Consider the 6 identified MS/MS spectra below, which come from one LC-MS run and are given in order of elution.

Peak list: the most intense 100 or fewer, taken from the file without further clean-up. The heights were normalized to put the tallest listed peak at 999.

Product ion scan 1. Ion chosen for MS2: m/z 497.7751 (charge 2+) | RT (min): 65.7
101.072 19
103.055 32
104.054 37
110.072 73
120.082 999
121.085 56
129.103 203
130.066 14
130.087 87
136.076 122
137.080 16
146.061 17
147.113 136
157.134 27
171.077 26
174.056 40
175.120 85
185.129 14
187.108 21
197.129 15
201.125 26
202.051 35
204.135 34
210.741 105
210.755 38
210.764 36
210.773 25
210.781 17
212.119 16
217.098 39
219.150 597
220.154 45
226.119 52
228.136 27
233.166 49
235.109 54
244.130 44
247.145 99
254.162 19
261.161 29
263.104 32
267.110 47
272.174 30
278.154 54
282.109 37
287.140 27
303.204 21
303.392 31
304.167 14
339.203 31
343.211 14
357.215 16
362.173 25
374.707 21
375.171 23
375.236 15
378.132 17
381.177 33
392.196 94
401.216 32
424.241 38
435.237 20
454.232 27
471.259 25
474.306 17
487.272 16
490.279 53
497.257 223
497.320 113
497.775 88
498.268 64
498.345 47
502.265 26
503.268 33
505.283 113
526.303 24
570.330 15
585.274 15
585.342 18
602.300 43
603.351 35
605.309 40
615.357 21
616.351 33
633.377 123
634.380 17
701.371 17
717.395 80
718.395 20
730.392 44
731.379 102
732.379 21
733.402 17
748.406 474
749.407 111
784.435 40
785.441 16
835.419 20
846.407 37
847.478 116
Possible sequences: {"FVDKLNMK": "almost certain, 99%"}
Mods: none | Taxon: Drosophila melanogaster | Measured neutral mass: 993.536 Da
Explained peaks:
  104.054 M immonium
  120.082 F immonium
  121.085 F immonium 13C
  129.103 y1-H2O+
  130.087 y1-NH3+
  147.113 y1+
  219.150 a2+
  220.154 a2+ 13C
  228.136 int(LN)
  244.130 int(DK)
  247.145 b2+
  278.154 y2+
  357.215 int(DKL)
  362.173 b3+
  374.707 y6++
  375.171 y3-NH3+
  392.196 y3+
  424.241 y7++
  471.259 int(DKLN)
  487.272 y4-H2O+
  497.775 parent++
  505.283 y4+
  585.342 b5-H2O+
  603.351 b5+
  616.351 y5-NH3+
  633.377 y5+
  634.380 y5+ 13C
  717.395 b6+
  718.395 b6+ 13C
  730.392 y6-H2O+
  731.379 y6-NH3+
  732.379 y6-NH3+ 13C
  748.406 y6+
  749.407 y6+ 13C
  847.478 y7+

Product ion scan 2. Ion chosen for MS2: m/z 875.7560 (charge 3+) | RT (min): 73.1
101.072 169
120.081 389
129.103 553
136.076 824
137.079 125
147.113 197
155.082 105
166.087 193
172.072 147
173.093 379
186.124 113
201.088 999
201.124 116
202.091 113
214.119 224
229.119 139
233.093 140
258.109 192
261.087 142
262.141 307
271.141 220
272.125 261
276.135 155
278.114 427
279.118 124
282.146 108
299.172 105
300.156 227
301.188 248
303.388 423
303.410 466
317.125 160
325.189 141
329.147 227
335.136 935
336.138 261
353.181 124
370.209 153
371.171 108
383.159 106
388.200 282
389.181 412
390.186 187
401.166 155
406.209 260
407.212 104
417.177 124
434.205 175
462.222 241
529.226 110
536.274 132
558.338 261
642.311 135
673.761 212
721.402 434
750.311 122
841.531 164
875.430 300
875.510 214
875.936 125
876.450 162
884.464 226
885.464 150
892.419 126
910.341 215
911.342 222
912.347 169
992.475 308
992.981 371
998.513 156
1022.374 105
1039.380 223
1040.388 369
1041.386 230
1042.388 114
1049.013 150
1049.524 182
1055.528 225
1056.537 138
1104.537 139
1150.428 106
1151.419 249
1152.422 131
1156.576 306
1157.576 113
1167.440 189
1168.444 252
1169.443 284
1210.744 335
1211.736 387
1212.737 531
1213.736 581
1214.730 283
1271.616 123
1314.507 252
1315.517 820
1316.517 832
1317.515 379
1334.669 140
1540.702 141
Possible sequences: {"AEAEQITVKDGPDDTGNYYTRPGK": "almost certain, 99%"}
Mods: none | Taxon: Drosophila melanogaster | Measured neutral mass: 2624.246 Da
Explained peaks:
  101.072 Q immonium
  129.103 y1-H2O+
  136.076 Y immonium
  137.079 Y immonium 13C
  147.113 y1+
  173.093 a2+
  186.124 y2-H2O+
  201.088 b2+
  202.091 b2+ 13C
  272.125 b3+
  301.188 y3+
  329.147 int(AEQ)
  383.159 b4-H2O+
  401.166 b4+
  529.226 b5+
  558.338 y5+
  642.311 b6+
  721.402 y6+
  884.464 y7+
  885.464 y7+ 13C
  892.419 y16++
  992.475 y18++
  992.981 y18++ 13C
  998.513 y8+
  1049.013 y19++
  1055.528 y9+
  1056.537 y9+ 13C
  1104.537 y20-NH3++
  1156.576 y10+
  1157.576 y10+ 13C
  1540.702 y14+
Likely also present: YNGVFQEC[Carbamidomethyl]C[Carbamidomethyl]QAEDK (2+), giving y2+ 262.141, b2+ 278.114, b3+ 335.136, b4+ 434.205, y4+ 462.222, y6+ 750.311, y7+ 910.341, y8+ 1039.380, y9+ 1167.440, y10+ 1314.507

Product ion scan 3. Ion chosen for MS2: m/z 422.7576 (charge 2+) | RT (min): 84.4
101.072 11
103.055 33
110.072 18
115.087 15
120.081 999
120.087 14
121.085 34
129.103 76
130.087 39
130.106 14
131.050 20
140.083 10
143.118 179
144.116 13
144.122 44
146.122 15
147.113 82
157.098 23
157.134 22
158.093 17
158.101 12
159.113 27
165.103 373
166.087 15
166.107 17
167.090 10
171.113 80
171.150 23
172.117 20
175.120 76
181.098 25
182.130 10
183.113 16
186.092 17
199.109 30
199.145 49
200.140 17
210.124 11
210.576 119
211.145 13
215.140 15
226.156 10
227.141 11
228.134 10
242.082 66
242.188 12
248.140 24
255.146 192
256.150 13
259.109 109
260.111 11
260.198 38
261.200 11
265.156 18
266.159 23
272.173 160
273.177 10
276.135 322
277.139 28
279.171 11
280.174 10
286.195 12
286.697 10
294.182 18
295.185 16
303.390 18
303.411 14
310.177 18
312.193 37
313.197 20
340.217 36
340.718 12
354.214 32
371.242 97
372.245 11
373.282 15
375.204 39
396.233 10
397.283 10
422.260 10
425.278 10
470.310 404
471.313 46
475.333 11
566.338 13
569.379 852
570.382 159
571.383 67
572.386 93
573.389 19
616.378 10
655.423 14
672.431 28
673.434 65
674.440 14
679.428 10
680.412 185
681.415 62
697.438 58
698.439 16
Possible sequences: {"FQVVVPR": "almost certain, 99%"}
Mods: none | Taxon: Drosophila melanogaster | Measured neutral mass: 843.501 Da
Explained peaks:
  101.072 Q immonium
  120.081 F immonium
  121.085 F immonium 13C
  158.093 y1-NH3+
  171.150 int(VV-CO)
  175.120 y1+
  199.145 int(VV)
  200.140 int(QV-CO)
  228.134 int(QV)
  248.140 a2+
  255.146 y2-NH3+
  256.150 y2-NH3+ 13C
  259.109 b2-NH3+
  260.111 b2-NH3+ 13C
  272.173 y2+
  273.177 y2+ 13C
  276.135 b2+
  277.139 b2+ 13C
  354.214 y3-NH3+
  371.242 y3+
  372.245 y3+ 13C
  375.204 b3+
  470.310 y4+
  471.313 y4+ 13C
  569.379 y5+
  570.382 y5+ 13C
  571.383 y5+ 13C2
  680.412 y6-NH3+
  681.415 y6-NH3+ 13C
  697.438 y6+
  698.439 y6+ 13C

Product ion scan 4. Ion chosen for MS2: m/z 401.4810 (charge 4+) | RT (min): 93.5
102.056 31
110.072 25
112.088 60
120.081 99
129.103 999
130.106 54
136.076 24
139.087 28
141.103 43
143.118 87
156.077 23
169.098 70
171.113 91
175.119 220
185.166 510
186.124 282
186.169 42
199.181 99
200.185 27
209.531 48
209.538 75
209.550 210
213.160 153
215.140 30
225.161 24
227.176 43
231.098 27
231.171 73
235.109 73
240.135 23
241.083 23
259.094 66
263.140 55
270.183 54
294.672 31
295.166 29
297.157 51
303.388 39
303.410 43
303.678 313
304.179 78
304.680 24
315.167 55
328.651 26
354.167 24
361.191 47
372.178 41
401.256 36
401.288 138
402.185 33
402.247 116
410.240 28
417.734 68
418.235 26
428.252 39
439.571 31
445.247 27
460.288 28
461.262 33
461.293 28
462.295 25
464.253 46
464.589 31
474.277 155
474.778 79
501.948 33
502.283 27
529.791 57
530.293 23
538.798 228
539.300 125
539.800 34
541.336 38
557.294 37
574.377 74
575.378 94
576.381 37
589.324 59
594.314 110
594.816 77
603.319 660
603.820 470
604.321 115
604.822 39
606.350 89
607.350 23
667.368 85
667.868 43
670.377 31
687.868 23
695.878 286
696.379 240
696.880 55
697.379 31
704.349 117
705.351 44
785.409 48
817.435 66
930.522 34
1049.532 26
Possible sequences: {"VLGKEELLDQFRR": "almost certain, 99%"}
Mods: none | Taxon: Drosophila melanogaster | Measured neutral mass: 1601.895 Da
Explained peaks:
  102.056 E immonium
  112.088 R-NH3 immonium
  120.081 F immonium
  143.118 int(LG-CO)
  171.113 int(LG)
  175.119 y1+
  185.166 a2+
  186.124 int(GK)
  186.169 a2+ 13C
  199.181 int(LL-CO)
  200.185 int(LL-CO) 13C
  213.160 b2+
  227.176 int(LL)
  231.098 int(EE-CO)
  241.083 int(EE-H2O)
  259.094 int(EE)
  270.183 b3+
  295.166 y4-NH3++
  297.157 int(GKE-H2O)
  303.678 y4++
  304.179 int(FR)
  315.167 int(GKE)
  354.167 int(EEL-H2O)
  361.191 y5++
  372.178 int(EEL)
  417.734 y6++
  418.235 y6++ 13C
  428.252 int(LGKE)
  445.247 y10+++
  461.262 y3-NH3+
  464.253 y11+++
  464.589 y11+++ 13C
  474.277 y7++
  474.778 y7++ 13C
  501.948 y12+++
  502.283 y12+++ 13C
  529.791 y8-H2O++
  530.293 y8-H2O++ 13C
  538.798 y8++
  539.300 y8++ 13C
  539.800 y8++ 13C2
  589.324 y4-NH3+
  594.314 y9-H2O++
  594.816 y9-H2O++ 13C
  603.319 y9++
  603.820 y9++ 13C
  604.321 y9++ 13C2
  604.822 y9++ 13C3
  606.350 y4+
  607.350 y4+ 13C
  667.368 y10++
  667.868 y10++ 13C
  695.878 y11++
  696.379 y11++ 13C
  696.880 y11++ 13C2
  697.379 y11++ 13C3
  704.349 y5-NH3+
  705.351 y5-NH3+ 13C
  817.435 y6-NH3+
  930.522 y7-NH3+

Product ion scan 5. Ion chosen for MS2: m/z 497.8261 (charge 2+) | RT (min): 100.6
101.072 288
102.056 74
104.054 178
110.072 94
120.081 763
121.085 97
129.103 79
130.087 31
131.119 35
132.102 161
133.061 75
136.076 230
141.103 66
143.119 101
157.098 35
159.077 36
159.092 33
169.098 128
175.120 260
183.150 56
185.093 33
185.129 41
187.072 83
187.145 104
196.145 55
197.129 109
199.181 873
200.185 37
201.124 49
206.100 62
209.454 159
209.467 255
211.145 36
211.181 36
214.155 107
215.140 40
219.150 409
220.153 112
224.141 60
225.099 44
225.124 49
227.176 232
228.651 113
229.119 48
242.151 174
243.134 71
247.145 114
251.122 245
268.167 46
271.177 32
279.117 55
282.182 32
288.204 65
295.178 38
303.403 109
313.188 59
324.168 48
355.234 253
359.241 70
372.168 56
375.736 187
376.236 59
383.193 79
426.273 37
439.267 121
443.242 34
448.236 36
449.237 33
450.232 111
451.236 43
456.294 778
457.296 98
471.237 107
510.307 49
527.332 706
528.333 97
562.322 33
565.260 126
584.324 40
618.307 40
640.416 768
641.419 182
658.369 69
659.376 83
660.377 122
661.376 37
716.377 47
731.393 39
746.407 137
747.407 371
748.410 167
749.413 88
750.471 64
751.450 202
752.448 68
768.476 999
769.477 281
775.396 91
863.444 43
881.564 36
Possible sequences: {"LIQLAPALR": "almost certain, 99%"}
Mods: none | Taxon: Drosophila melanogaster | Measured neutral mass: 993.638 Da
Explained peaks:
  101.072 Q immonium
  141.103 int(AP-CO)
  169.098 int(AP)
  175.120 y1+
  185.129 int(LA)
  199.181 a2+
  200.185 a2+ 13C
  214.155 int(IQ-CO)
  227.176 b2+
  228.651 y4++
  242.151 int(IQ)
  271.177 y2-NH3+
  282.182 int(LAP)
  288.204 y2+
  313.188 int(QLA)
  355.234 b3+
  359.241 y3+
  426.273 int(IQLA)
  439.267 y4-NH3+
  456.294 y4+
  457.296 y4+ 13C
  510.307 y5-NH3+
  527.332 y5+
  528.333 y5+ 13C
  640.416 y6+
  641.419 y6+ 13C
  751.450 y7-NH3+
  752.448 y7-NH3+ 13C
  768.476 y7+
  769.477 y7+ 13C
  881.564 y8+

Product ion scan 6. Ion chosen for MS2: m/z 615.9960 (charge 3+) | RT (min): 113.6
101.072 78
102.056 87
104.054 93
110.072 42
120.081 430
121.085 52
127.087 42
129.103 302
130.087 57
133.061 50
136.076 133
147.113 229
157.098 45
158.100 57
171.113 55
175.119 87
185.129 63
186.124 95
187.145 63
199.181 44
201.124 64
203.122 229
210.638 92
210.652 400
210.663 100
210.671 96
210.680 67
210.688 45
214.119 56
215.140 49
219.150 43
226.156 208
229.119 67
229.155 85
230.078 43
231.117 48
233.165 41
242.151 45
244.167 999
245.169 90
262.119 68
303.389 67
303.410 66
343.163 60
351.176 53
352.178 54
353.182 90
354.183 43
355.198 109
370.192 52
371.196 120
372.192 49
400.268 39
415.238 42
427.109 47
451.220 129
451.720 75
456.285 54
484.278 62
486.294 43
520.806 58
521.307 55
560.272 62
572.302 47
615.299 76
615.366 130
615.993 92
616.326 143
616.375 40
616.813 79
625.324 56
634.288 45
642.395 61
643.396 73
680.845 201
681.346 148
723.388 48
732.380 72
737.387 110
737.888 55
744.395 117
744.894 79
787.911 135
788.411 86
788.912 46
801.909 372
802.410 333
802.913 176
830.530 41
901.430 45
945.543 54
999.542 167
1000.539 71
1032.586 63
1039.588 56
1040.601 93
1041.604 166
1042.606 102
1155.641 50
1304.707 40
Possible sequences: {"DNRRPFDFAIQLEPK": "almost certain, 99%"}
Mods: none | Taxon: Drosophila melanogaster | Measured neutral mass: 1844.966 Da
Explained peaks:
  101.072 Q immonium
  102.056 E immonium
  120.081 F immonium
  121.085 F immonium 13C
  129.103 y1-H2O+
  130.087 y1-NH3+
  147.113 y1+
  226.156 y2-H2O+
  230.078 b2+
  244.167 y2+
  245.169 y2+ 13C
  353.182 int(QLE-H2O)
  354.183 int(QLE-H2O) 13C
  355.198 y3-H2O+
  371.196 int(QLE)
  451.220 b7++
  451.720 b7++ 13C
  484.278 int(IQLE)
  486.294 y4+
  560.272 b9++
  615.993 parent+++
  616.326 parent+++ 13C
  680.845 b11++
  681.346 b11++ 13C
  737.387 b12++
  737.888 b12++ 13C
  801.909 b13++
  802.410 b13++ 13C
  802.913 b13++ 13C2
  901.430 b7+
  945.543 y8+

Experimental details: Sample species: Drosophila melanogaster. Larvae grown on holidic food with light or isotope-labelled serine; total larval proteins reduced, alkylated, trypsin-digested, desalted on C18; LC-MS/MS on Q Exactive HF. The enzyme used for digestion was trypsin. Frag. method: HCD.